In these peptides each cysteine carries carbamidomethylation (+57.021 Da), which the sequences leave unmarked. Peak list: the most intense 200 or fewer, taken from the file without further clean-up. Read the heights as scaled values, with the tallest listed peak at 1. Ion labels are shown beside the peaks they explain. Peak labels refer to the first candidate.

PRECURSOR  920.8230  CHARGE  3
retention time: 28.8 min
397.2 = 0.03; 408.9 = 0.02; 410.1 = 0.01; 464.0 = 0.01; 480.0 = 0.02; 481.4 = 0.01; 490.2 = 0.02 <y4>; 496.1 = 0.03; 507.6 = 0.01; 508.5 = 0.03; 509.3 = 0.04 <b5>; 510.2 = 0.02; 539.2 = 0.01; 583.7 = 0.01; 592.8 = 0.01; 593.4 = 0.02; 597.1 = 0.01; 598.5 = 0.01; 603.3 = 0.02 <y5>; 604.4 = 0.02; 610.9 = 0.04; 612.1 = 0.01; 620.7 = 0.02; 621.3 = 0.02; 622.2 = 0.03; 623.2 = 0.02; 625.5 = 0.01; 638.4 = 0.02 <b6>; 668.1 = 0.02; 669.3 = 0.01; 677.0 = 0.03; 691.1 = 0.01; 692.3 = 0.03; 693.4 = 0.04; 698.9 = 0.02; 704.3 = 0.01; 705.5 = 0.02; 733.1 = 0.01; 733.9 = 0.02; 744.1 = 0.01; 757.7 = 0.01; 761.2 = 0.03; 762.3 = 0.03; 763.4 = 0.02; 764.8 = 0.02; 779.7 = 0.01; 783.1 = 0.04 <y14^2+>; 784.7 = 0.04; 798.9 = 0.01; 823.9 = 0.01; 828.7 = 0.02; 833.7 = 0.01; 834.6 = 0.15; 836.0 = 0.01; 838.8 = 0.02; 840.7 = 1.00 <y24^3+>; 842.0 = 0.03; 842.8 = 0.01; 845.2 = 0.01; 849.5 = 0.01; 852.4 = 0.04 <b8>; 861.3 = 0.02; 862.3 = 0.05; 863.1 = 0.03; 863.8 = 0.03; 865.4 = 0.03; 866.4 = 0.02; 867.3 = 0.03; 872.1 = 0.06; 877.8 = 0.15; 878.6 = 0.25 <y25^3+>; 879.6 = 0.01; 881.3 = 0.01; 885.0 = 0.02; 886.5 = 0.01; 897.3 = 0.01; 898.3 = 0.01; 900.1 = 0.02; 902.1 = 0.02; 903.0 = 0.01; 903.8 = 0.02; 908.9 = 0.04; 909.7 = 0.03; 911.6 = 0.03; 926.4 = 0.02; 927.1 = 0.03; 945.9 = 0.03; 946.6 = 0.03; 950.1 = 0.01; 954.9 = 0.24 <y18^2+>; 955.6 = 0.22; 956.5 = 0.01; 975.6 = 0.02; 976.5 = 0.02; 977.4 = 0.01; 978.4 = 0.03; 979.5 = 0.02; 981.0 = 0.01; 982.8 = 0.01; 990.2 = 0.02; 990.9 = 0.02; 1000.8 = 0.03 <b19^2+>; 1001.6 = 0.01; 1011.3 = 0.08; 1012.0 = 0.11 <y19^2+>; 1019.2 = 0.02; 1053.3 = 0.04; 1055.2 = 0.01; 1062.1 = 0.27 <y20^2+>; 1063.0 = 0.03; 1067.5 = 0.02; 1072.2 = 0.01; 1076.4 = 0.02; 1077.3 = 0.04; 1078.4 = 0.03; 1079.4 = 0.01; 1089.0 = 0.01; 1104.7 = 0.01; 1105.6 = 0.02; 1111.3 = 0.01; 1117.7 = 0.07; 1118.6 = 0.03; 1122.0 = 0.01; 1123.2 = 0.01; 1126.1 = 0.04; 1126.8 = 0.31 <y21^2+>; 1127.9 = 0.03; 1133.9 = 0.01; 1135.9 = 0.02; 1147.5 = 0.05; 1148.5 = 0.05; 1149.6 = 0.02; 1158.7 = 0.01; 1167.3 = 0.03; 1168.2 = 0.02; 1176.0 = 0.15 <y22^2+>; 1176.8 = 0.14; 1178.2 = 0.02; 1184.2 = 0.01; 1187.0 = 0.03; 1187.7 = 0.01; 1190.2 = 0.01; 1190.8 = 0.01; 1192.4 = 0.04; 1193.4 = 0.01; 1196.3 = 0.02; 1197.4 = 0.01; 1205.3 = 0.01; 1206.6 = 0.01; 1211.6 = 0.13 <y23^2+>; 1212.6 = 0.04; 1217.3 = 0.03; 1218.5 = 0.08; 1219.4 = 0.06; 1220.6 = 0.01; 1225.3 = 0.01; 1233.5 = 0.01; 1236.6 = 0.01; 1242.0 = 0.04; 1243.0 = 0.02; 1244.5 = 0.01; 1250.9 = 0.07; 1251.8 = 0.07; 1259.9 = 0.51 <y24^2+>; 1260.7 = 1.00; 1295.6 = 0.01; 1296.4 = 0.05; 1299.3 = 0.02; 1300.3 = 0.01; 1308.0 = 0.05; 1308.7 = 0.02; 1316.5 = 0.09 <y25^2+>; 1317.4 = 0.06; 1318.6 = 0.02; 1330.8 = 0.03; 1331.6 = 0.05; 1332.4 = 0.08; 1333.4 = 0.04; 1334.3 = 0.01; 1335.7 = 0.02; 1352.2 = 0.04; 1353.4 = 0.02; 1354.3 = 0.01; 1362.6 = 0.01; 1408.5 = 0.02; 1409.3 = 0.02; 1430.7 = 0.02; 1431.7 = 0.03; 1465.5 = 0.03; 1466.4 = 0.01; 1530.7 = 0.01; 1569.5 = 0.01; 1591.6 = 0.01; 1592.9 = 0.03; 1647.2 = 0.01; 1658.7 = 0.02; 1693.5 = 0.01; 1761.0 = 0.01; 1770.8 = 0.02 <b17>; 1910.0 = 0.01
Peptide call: KLPAVETLGGTEVICSDKTGTLTQNK
ID confidence: 99%
Mods: only the fixed ones | Formula: C117H202N32O42S | Mass error: +3.5 ppm | Explained intensity: 37% | Backbone bonds with an ion: 13 of 25 | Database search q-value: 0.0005 | Source protein: P-type Ca(2+) transporter (C8U37_10563, A0A2T5IMW7) | Stretches of unproven order: G9-E12, V13-D17, K18-T19, G20-T21, T23-K26

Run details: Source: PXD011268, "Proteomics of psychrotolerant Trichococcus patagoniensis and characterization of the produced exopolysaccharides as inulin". The material is from Trichococcus patagoniensis. The sample: strain: DSM 18806T; material: cells; treatment: growth at 30 °C; extract: French press lysate, in-gel tryptic digest; fraction: gel slice a. The protease used was trypsin. How were the spectra acquired? On LTQ Orbitrap, using CID. Expect fragment mass errors of up to 0.5 m/z.